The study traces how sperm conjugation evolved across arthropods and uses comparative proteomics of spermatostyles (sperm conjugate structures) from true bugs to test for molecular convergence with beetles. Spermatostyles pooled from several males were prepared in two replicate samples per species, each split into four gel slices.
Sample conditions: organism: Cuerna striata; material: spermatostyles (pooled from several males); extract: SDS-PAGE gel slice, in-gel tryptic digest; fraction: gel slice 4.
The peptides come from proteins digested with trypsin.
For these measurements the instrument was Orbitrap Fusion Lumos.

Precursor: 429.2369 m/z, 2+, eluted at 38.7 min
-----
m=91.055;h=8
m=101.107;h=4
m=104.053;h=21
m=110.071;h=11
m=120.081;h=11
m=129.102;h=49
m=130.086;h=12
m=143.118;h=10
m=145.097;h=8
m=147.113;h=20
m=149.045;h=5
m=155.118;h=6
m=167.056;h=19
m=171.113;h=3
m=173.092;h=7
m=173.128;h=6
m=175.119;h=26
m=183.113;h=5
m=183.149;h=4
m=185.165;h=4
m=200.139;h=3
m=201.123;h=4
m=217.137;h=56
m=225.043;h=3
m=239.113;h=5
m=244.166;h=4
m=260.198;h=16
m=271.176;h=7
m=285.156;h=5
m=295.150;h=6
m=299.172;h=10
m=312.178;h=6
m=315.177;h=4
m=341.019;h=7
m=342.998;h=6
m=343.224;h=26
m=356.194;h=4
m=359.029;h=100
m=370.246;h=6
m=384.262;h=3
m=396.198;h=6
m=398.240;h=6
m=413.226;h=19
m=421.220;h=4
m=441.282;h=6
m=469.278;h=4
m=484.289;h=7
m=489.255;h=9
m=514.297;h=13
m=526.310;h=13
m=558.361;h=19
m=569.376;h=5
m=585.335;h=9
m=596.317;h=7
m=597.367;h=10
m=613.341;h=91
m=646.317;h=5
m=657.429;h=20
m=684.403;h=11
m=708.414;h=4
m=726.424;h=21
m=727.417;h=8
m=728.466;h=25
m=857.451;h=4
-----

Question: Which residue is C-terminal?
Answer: R (arginine).

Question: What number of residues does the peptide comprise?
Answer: Residue count: 7.

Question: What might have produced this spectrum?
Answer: MLSITHR
Chance of being right: 0.99

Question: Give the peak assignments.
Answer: 104.053 imm M, 110.071 imm H, 175.119 y1, 217.137 a2, 295.150 y2-NH3, 312.178 y2, 396.198 y3-NH3, 413.226 y3, 526.310 y4, 596.317 y5-NH3, 613.341 y5, 708.414 y6-H2O, 726.424 y6

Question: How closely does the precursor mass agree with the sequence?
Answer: Theoretical m/z 429.2367; mass error +0.4 ppm.